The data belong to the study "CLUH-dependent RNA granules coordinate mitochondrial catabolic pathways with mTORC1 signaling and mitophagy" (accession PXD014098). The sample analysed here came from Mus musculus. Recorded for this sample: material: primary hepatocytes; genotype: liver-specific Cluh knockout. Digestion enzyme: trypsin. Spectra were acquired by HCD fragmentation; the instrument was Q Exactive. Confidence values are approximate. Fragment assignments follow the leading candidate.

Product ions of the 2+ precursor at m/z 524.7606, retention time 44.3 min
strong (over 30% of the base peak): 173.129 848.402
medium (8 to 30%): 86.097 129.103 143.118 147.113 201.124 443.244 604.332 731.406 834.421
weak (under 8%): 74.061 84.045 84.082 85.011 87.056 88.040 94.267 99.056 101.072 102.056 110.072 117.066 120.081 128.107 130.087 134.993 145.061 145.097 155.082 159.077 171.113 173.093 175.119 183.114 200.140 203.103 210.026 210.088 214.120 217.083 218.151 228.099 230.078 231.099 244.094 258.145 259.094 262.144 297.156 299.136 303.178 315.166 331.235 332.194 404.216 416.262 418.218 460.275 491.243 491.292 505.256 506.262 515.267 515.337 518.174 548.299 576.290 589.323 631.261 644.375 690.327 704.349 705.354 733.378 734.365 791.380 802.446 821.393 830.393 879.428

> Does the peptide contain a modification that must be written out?
Yep: deamidation on Q7.

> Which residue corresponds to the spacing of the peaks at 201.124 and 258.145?
Gap 57.021: glycine (G), residue mass 57.021.

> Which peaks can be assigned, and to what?
147.113 (y1), 218.151 (y2), 331.235 (y3), 460.275 (y4), 589.323 (y5), 704.349 (y6), 791.380 (y7), 848.402 (y8), 201.124 (b2), 258.145 (b3), 129.103 (y1-H2O), 130.087 (y1-NH3), 200.140 (y2-H2O), 830.393 (y8-H2O), 183.114 (b2-H2O), 173.129 (a2), 117.066 (internal GS-CO), 143.118 (internal LG-CO), 145.061 (internal GS), 171.113 (internal LG), 231.099 (internal EQ[Deamidated]-CO), 259.094 (internal EQ[Deamidated]), 84.045 (E-H2O immonium), 84.082 (K-NH3 immonium), 86.097 (L/I immonium), 88.040 (D immonium), 102.056 (E immonium)

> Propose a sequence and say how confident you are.
SLGSDEQ[Deamidated]IAK [98%]

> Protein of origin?
Peroxisomal acyl-coenzyme A oxidase 2 (Acox2, Q9QXD1), residues 128 to 137.